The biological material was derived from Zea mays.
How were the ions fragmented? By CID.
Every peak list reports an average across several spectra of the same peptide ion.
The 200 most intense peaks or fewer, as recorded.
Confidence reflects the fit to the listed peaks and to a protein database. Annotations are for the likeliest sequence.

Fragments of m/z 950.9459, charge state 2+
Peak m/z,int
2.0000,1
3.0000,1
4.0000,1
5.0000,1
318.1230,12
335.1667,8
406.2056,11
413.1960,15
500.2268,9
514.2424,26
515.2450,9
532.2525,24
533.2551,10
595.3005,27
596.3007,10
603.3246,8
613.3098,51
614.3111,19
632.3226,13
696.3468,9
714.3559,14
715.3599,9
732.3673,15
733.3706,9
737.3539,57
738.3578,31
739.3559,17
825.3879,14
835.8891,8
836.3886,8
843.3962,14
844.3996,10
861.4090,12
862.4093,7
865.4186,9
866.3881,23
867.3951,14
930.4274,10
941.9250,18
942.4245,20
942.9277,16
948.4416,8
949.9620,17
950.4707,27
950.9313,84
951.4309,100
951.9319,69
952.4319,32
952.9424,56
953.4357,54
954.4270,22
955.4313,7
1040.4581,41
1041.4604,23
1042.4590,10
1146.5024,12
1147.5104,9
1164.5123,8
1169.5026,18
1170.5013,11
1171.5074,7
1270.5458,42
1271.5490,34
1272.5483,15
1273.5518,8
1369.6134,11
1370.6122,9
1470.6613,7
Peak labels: 318.1230 b3; 335.1667 y3; 406.2056 y4; 413.1960 b4-H2O; 514.2424 b5-H2O; 515.2450 b5-H2O M+1; 532.2525 b5; 533.2551 b5 M+1; 613.3098 b6-H2O; 614.3111 b6-H2O M+1; 714.3559 b7-H2O; 715.3599 b7-H2O M+1; 732.3673 b7; 733.3706 b7 M+1; 737.3539 y7; 738.3578 y7 M+1; 739.3559 y7 M+2; 835.8891 y16^2+; 836.3886 y16^2+ M+1; 843.3962 b8-H2O; 844.3996 b8-H2O M+1; 861.4090 b8; 862.4093 b8 M+1; 866.3881 y8; 867.3951 y8 M+1; 930.4274 b9-H2O; 941.9250 prec-H2O^2+; 942.4245 prec-H2O^2+ M+1; 942.9277 prec-H2O^2+ M+2; 948.4416 b9; 950.9313 prec^2+; 951.4309 prec^2+ M+1; 951.9319 prec^2+ M+2; 952.4319 prec^2+ M+3; 1040.4581 y10; 1041.4604 y10 M+1; 1042.4590 y10 M+2; 1146.5024 b11-H2O; 1147.5104 b11-H2O M+1; 1164.5123 b11; 1169.5026 y11; 1170.5013 y11 M+1; 1171.5074 y11 M+2; 1270.5458 y12; 1271.5490 y12 M+1; 1272.5483 y12 M+2; 1273.5518 y12 M+3; 1369.6134 y13; 1370.6122 y13 M+1; 1470.6613 y14
Possible identities:
- TESLTVTESSEPSFAGMK	very high, 99%
Molecular formula: C80H129N19O32S | Monoisotopic mass: 1899.8772 Da | Explained intensity: 79% | Order not fixed by the main ion series: T1-E2, P12-F14, G16-K18